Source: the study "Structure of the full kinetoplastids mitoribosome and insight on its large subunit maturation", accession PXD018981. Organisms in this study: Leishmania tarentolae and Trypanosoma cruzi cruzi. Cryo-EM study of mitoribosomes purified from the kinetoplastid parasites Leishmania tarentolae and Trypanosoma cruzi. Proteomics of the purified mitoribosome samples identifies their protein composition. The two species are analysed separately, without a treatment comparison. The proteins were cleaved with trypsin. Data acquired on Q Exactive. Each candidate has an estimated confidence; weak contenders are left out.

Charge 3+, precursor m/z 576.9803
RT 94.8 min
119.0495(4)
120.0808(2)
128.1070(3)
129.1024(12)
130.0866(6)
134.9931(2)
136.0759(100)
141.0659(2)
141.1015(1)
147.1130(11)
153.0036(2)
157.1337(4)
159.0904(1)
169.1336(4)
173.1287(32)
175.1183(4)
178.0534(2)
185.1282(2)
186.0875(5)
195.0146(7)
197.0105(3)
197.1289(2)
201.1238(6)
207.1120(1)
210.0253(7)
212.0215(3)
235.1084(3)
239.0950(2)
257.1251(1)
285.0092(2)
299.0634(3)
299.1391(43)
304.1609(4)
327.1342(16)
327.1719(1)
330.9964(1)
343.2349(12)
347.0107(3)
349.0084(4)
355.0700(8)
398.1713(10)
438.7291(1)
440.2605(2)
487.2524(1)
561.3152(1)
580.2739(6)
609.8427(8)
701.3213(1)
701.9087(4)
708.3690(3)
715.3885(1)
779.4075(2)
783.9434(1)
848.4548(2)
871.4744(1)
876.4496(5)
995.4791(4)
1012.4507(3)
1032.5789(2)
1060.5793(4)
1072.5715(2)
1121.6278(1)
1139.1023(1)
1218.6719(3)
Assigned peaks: 147.11 -> y1+; 343.23 -> y3+; 715.39 -> y7+; 871.47 -> y8+; 1121.63 -> y10+; 1218.67 -> y11+; 609.84 -> y11++; 701.91 -> y13++; 327.13 -> b2+; 398.17 -> b3+; 129.10 -> y1-H2O+; 130.09 -> y1-NH3+; 299.14 -> a2+; 157.13 -> int. AL-CO; 169.13 -> int. PV-CO; 185.13 -> int. AL; 197.13 -> int. PV; 207.11 -> int. YA-CO; 235.11 -> int. YA; 136.08 -> imm Y
Suggested sequence: YYALPHLRGPSMPVK
Reliability: almost certain, 99%
Modified residues: none | Formula: C81H125N21O19S | Theoretical neutral mass: 1727.9181 Da | Precursor error: +0.5 ppm | Explained intensity: 61% | Source protein: Uncharacterized protein (LtaPh_3224700, A0A640KQ02) | Location: 231-245 | Taxon: Leishmania tarentolae | Measured neutral mass: 1727.919 Da | Order not fixed by the main ion series: H6-L7, G9-M12, P13-V14